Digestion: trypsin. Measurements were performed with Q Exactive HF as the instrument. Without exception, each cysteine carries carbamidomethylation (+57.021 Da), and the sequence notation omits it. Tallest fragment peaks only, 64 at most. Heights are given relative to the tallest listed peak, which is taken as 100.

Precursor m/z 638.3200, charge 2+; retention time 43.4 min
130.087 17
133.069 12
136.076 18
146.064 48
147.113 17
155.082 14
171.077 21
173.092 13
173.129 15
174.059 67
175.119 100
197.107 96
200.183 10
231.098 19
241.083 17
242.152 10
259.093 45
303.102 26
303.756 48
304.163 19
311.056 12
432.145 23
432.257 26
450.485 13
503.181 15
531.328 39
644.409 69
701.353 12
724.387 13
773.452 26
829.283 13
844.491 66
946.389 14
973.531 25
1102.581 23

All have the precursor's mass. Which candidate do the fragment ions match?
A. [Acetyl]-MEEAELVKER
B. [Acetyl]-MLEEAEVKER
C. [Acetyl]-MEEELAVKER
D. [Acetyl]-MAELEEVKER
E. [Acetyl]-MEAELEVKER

Option A. Matched b and y ion counts: 13 for A, 6 for B, 10 for C, 6 for D and 10 for E.

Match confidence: 99%
Assignments: {"175.119": "y1+", "644.409": "y5+", "174.059": "b1+", "844.491": "y7+", "146.064": "a1+", "259.093": "internal EE", "531.328": "y4+", "773.452": "y6+", "432.257": "y3+", "303.102": "b2+", "973.531": "y8+", "1102.581": "y9+", "432.145": "b3+", "304.163": "y2+", "231.098": "internal EE-CO", "241.083": "internal EE-H2O", "503.181": "b4+"}